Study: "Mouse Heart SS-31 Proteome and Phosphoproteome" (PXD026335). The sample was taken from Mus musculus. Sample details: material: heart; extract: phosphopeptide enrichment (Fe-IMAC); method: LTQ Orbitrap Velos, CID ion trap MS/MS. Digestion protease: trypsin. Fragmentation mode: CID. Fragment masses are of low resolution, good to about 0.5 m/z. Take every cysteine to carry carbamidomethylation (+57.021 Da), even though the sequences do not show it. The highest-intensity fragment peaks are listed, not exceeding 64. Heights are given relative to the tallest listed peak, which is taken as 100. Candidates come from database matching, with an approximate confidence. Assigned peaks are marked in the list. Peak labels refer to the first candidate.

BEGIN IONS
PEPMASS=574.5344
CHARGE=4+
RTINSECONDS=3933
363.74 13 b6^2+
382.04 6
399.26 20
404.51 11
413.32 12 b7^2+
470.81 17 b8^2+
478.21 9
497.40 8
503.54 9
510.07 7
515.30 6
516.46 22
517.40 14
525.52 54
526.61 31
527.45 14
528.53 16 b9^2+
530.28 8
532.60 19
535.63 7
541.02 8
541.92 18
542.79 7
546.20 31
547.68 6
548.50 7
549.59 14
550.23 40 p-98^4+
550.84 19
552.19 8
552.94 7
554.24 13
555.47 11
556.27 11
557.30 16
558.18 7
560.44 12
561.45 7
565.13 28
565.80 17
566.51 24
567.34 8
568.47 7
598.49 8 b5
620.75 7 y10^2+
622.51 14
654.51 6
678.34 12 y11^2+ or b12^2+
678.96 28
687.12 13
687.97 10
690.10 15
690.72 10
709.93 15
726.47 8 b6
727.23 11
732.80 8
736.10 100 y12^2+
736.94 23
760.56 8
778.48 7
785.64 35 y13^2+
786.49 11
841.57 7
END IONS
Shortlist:
- VKLEQQVDDLEGS(ph)LEQEKK (99%)
Molecular formula: C94H160N25O39P
Theoretical neutral mass: 2294.1043 Da
Explained intensity: 27%
Bond coverage: 5 of 18
Observed mass: 2294.108 Da